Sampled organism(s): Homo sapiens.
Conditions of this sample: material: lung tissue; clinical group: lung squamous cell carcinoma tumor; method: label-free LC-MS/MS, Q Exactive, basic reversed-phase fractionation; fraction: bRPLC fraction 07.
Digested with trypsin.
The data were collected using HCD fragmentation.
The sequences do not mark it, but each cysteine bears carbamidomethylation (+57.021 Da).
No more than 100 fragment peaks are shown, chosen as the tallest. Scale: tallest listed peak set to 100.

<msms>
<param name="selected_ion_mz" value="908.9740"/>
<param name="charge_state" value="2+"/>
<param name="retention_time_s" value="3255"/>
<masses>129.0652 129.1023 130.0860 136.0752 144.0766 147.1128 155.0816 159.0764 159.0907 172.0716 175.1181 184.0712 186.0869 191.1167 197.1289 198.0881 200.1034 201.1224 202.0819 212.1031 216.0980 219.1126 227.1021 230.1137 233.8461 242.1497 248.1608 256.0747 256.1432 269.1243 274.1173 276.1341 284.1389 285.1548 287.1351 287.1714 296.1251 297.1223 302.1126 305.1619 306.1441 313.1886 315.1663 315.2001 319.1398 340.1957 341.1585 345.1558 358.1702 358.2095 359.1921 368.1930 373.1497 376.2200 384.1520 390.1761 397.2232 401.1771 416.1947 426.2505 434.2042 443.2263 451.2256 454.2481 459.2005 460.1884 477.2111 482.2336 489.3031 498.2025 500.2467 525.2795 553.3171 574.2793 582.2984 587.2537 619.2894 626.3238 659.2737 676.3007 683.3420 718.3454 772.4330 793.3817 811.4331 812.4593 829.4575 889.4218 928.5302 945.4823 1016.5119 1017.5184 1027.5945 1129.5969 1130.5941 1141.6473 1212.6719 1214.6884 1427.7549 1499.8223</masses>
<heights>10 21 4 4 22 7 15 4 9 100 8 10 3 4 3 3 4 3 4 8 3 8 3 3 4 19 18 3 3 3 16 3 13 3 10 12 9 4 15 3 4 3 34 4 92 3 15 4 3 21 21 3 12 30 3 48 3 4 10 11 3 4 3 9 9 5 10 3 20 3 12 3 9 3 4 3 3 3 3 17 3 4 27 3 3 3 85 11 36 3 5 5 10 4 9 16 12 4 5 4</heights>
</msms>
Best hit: [Carbamyl]-QFASQANVVGPWIQTK (confident, 99%)
Mods: carbamylation on the N-terminus
Formula: C82H125N23O24
Mass error: +3.7 ppm
Explained intensity: 76%
Protein: Alpha-actinin-4 (ACTN4, O43707)
Observed mass: 1815.933 Da
Fragment matches:
ion	m/z
y1-H2O+	129.1023
y1-NH3+	130.0860
a1+	144.0766
y1+	147.1128
int(GP)	155.0816
int(AS)	159.0764
imm(W)	159.0907
b1+	172.0716
int(AN)	186.0869
int(FA-CO)	191.1167
int(SQ-H2O)	198.0881
int(QA)	200.1034
int(QT-H2O)	212.1031
int(SQ)	216.0980
int(FA)	219.1126
int(QT)	230.1137
int(IQ)	242.1497
y2+	248.1608
int(PW-CO)	256.1432
int(ASQ-H2O)	269.1243
int(PW)	284.1389
int(ANV)	285.1548
int(ASQ)	287.1351
b2-NH3+	302.1126
int(FAS)	306.1441
int(NVV)	313.1886
b2+	319.1398
int(GPW)	341.1585
int(ASQA)	358.1702
y3-H2O+	358.2095
y3-NH3+	359.1921
b3-NH3+	373.1497
y3+	376.2200
b3+	390.1761
int(PWI)	397.2232
int(SQAN)	401.1771
int(FASQ)	434.2042
int(GPWI)	454.2481
b4-H2O+	459.2005
b4-NH3+	460.1884
b4+	477.2111
y4+	489.3031
int(PWIQ)	525.2795
b5-H2O+	587.2537
b6-NH3+	659.2737
b6+	676.3007
y6+	772.4330
y7-H2O+	811.4331
y7+	829.4575
b8+	889.4218
y8+	928.5302
y9+	1027.5945
y10+	1141.6473
y11+	1212.6719
y13+	1427.7549